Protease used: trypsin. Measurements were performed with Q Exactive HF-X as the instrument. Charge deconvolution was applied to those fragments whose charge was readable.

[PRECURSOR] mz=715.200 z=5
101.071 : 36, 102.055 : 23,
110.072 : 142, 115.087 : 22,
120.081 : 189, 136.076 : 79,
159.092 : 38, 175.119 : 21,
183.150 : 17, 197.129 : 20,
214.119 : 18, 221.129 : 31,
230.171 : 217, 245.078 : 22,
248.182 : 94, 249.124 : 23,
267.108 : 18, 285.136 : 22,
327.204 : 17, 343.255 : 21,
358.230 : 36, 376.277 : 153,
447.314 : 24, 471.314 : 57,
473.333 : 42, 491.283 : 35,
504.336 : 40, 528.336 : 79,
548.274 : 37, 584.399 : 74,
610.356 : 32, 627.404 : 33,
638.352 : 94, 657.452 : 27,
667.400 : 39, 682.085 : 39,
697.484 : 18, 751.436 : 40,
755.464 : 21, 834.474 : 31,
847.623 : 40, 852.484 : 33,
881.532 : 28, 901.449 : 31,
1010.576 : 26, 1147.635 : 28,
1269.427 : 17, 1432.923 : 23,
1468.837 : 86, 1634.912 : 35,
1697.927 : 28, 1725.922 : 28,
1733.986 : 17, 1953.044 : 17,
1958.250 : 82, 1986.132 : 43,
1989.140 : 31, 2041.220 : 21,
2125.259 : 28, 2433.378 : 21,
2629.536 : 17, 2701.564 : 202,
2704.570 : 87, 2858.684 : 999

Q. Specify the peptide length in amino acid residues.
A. A total of 27 residues.

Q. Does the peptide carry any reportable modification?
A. Yes, a TMT 6/10/11-plex tag on the N-terminus, carbamidomethylation on C13 and a TMT 6/10/11-plex tag on K27.

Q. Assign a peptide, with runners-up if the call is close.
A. {"(+229.16)-QLLLTADDRVNPC(+57.02)IGGVILFHETLYQK(+229.16)": 0.99}

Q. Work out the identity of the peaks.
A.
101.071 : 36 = immonium Q, 102.055 : 23 = immonium E,
110.072 : 142 = immonium H, 115.087 : 22 = unknown,
120.081 : 189 = immonium F, 136.076 : 79 = immonium Y,
159.092 : 38 = unknown, 175.119 : 21 = unknown,
183.150 : 17 = unknown, 197.129 : 20 = unknown,
214.119 : 18 = int. GGV, 221.129 : 31 = unknown,
230.171 : 217 = tag ion, 245.078 : 22 = unknown,
248.182 : 94 = unknown, 249.124 : 23 = unknown,
267.108 : 18 = unknown, 285.136 : 22 = unknown,
327.204 : 17 = int. IGGV, 343.255 : 21 = unknown,
358.230 : 36 = b1, 376.277 : 153 = y1,
447.314 : 24 = unknown, 471.314 : 57 = b2,
473.333 : 42 = unknown, 491.283 : 35 = unknown,
504.336 : 40 = y2, 528.336 : 79 = unknown,
548.274 : 37 = unknown, 584.399 : 74 = b3,
610.356 : 32 = unknown, 627.404 : 33 = unknown,
638.352 : 94 = unknown, 657.452 : 27 = unknown,
667.400 : 39 = y3, 682.085 : 39 = unknown,
697.484 : 18 = b4, 751.436 : 40 = unknown,
755.464 : 21 = unknown, 834.474 : 31 = unknown,
847.623 : 40 = unknown, 852.484 : 33 = unknown,
881.532 : 28 = y5, 901.449 : 31 = unknown,
1010.576 : 26 = y6, 1147.635 : 28 = y7,
1269.427 : 17 = unknown, 1432.923 : 23 = unknown,
1468.837 : 86 = b11, 1634.912 : 35 = unknown,
1697.927 : 28 = a13, 1725.922 : 28 = b13,
1733.986 : 17 = y13, 1953.044 : 17 = b16,
1958.250 : 82 = unknown, 1986.132 : 43 = unknown,
1989.140 : 31 = unknown, 2041.220 : 21 = unknown,
2125.259 : 28 = unknown, 2433.378 : 21 = unknown,
2629.536 : 17 = unknown, 2701.564 : 202 = unknown,
2704.570 : 87 = unknown, 2858.684 : 999 = unknown

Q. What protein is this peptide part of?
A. Fructose-bisphosphate aldolase A (ALDOA, P04075), residues 61 to 87.